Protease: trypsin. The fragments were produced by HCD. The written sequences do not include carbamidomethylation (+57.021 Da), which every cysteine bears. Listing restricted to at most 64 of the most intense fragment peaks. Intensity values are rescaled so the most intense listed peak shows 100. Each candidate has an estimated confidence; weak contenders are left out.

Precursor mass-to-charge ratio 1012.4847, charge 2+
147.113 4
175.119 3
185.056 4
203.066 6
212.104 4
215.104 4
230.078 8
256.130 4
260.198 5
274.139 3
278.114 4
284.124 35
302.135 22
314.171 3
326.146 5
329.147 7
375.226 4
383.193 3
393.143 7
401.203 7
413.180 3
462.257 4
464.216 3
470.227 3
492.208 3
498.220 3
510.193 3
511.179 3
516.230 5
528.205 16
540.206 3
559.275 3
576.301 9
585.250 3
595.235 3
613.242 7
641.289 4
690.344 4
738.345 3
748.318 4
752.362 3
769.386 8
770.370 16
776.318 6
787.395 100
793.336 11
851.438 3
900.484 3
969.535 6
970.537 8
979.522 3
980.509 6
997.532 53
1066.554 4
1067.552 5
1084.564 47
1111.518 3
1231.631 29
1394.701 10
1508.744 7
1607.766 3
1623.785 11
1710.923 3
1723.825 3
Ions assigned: 147.113 (y1); 185.056 (b2-H2O); 203.066 (b2); 212.104 (int(PN)); 215.104 (int(VD)); 230.078 (int(DN)); 260.198 (y2); 274.139 (a3); 278.114 (int(NY)); 284.124 (b3-H2O); 302.135 (b3); 314.171 (int(VVD)); 326.146 (int(PNN)); 329.147 (int(VDN)); 375.226 (y3); 383.193 (b4-H2O); 393.143 (int(DNY)); 401.203 (b4); 413.180 (int(PNNS)); 462.257 (y4); 492.208 (int(VDNY)); 498.220 (b5-H2O); 516.230 (b5); 528.205 (int(PNNSD)); 540.206 (int(DNYF)); 559.275 (y5-NH3); 576.301 (y5); 613.242 (b6-NH3); 641.289 (int(PNNSDL)); 690.344 (y6); 769.386 (y7-H2O); 770.370 (y7-NH3); 776.318 (b7-NH3); 787.395 (y7); 793.336 (b7); 900.484 (y8); 979.522 (y9-H2O); 980.509 (y9-NH3); 997.532 (y9); 1066.554 (y10-H2O); 1084.564 (y10); 1231.631 (y11); 1394.701 (y12); 1508.744 (y13); 1623.785 (y14)
Interpretation: DSVVDNYFSPLPNNSDLK [0.99]
PTMs: none
Formula: C89H134N22O32
Calculated mass: 2022.9535 Da
Error: +0.7 ppm
Cleavages seen: 16 of 17
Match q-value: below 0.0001
Precursor neutral mass: 2022.955 Da
Residues whose order the peaks leave open: D1-S2